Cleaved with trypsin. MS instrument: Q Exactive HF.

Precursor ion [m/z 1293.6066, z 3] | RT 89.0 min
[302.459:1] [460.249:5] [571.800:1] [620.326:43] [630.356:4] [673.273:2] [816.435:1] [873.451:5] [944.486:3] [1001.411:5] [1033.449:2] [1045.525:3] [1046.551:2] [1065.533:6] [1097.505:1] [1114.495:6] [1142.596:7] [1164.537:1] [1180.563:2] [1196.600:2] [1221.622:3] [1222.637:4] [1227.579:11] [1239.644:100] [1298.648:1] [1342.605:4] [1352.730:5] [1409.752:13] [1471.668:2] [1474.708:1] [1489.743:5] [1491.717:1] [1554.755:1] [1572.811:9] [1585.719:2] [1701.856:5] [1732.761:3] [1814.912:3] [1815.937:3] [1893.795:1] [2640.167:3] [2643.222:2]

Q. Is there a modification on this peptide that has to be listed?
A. Yes. On the peptide: carbamidomethylation on C17.

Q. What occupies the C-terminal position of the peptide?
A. That is arginine (R).

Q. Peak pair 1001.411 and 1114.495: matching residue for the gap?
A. Taking the difference yields 113.084, in agreement with leucine or isoleucine (L/I), residue mass 113.084.

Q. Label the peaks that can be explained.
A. 460.249: y4; 571.800: y11^2+; 620.326: y12^2+; 630.356: y6; 673.273: b7; 816.435: y7; 873.451: y8; 944.486: y9; 1001.411: b10; 1045.525: y10; 1114.495: b11; 1142.596: y11; 1221.622: y12-18; 1227.579: b12; 1239.644: y12; 1342.605: b13; 1352.730: y13; 1409.752: y14; 1471.668: b14; 1572.811: y15; 1701.856: y16; 1732.761: b16; 2640.167: b24

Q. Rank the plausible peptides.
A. DKAAGDDEAQLIDENFC[+57.0215]TALEYGLPPTAGWGIGIDR (confidence 99%)